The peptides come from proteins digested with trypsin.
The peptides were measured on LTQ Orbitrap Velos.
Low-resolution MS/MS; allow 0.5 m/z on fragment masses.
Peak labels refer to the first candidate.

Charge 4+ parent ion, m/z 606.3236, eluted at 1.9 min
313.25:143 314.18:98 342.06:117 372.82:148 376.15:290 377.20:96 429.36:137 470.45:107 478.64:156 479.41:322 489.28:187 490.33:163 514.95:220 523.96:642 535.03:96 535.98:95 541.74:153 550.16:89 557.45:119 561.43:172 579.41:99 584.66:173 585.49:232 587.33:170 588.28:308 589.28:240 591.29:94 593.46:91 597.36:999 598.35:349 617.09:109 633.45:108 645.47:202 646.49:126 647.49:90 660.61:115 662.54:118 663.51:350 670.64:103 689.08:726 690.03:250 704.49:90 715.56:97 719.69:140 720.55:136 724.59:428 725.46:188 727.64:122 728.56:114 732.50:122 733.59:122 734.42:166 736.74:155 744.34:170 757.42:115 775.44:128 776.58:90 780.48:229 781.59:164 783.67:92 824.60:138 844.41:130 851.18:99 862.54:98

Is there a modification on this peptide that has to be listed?
Yes, modified as follows: oxidation on M18.

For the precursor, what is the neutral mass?
2421.265 Da. Working: subtract the proton mass 1.00728 from the m/z, then multiply by 4.

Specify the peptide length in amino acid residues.
23 residues long.

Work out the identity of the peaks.
- y5, 597.36
- y6, 744.34
- y11^2, 660.61
- y12^2, 689.08
- y13^2, 724.59
- y15^2, 824.60
- b4, 313.25
- b8, 775.44
- b9, 862.54
- b11^2, 523.96
- b16^2, 783.67
- b8-H2O, 757.42
- b9-H2O, 844.41
- y5 M+1, 598.35

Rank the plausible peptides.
{"GAALTTFISLAGSYLVLM(+15.99)PNNPR": 0.99}